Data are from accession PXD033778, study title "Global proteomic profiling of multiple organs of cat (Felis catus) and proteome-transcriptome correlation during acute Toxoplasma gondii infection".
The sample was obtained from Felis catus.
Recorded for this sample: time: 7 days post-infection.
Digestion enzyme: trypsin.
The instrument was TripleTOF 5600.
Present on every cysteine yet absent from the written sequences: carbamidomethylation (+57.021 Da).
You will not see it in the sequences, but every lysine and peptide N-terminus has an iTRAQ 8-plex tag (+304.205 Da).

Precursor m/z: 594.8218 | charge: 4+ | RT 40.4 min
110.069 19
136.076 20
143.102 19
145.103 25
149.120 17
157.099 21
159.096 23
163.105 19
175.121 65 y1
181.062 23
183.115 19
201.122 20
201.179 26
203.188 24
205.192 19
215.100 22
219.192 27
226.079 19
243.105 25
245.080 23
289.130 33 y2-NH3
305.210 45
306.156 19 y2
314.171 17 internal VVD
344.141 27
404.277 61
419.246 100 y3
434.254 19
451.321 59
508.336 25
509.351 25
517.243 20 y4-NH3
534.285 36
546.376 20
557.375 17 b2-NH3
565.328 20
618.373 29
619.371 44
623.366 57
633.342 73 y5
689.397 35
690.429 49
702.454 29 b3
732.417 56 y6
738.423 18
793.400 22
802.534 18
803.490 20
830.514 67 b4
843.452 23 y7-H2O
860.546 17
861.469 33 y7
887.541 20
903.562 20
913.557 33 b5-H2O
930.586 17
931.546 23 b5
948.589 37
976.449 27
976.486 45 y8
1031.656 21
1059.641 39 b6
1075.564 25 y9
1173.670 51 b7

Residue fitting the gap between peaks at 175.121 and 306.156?
Gap 131.035: methionine (M), residue mass 131.040.

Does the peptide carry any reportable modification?
None.

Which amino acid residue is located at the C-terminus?
Residue: arginine (R).

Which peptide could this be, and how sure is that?
- RLQQTQNQVDEVVDIMR, 99%